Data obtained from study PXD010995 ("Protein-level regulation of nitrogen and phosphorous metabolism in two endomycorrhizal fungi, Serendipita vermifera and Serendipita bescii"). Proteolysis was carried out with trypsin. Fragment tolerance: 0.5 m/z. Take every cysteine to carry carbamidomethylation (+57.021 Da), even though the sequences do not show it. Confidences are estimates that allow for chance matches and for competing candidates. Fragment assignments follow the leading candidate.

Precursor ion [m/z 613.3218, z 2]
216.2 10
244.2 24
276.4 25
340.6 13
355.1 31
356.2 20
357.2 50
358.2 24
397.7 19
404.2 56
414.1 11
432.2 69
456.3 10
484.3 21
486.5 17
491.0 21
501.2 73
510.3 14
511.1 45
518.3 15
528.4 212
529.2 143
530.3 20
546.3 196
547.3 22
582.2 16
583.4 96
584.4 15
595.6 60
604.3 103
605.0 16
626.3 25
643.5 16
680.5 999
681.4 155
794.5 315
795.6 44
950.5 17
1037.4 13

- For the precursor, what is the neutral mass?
  1224.629 Da, found by subtracting 1.00728 from the m/z and multiplying the difference by 2.

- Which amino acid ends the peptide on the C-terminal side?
  That is arginine (R).

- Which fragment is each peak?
  y2 +TR 276.4; y5 +PPI 583.4; y6 +P 680.5; y7 +N 794.5; y8(2+) +W 491.0; b4 432.2; b5 +N 546.3; b9 950.5; b5-18 528.4; b6-17 626.3; a4 404.2; p-18(2+) 604.3; b5 iso1 547.3; y5 iso1 584.4; y6 iso1 681.4; y7 iso1 795.6

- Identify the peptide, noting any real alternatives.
  TSGWNPPPITR
Certainty: near certain

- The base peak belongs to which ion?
  The m/z 680.5 peak is y6, meaning the last 6 residues (PPPITR), charge 1+.